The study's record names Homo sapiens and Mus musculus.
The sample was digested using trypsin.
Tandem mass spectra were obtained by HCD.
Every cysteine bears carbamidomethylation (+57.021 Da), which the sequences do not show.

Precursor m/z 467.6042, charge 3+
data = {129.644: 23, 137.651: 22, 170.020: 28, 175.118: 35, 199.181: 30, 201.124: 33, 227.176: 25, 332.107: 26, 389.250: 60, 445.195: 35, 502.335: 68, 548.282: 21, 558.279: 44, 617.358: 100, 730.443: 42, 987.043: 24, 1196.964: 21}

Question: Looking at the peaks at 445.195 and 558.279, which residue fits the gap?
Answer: Gap 113.084: leucine or isoleucine (L/I), residue mass 113.084.

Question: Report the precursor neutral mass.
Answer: 1399.791 Da, found by subtracting 1.00728 from the m/z and multiplying the difference by 3.

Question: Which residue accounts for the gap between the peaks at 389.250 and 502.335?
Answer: The separation is 113.085, consistent with leucine or isoleucine (L/I) at residue mass 113.084.

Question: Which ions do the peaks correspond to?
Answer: 175.118 is y1 +R | 389.250 is y3 +LT | 502.335 is y4 +I | 617.358 is y5 +D | 730.443 is y6 +I | 201.124 is b2 +LS | 445.195 is b4 +DE | 558.279 is b5 +I | 199.181 is int. IL-CO | 227.176 is int. IL | 332.107 is int. SDE

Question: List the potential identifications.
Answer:
1. LSDEILIDILTR (very high, 99%)

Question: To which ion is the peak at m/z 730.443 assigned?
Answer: The ion at m/z 730.443 is y6, corresponding to the last 6 residues (IDILTR), charge 1+.

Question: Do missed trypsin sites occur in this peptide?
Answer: The peptide contains none.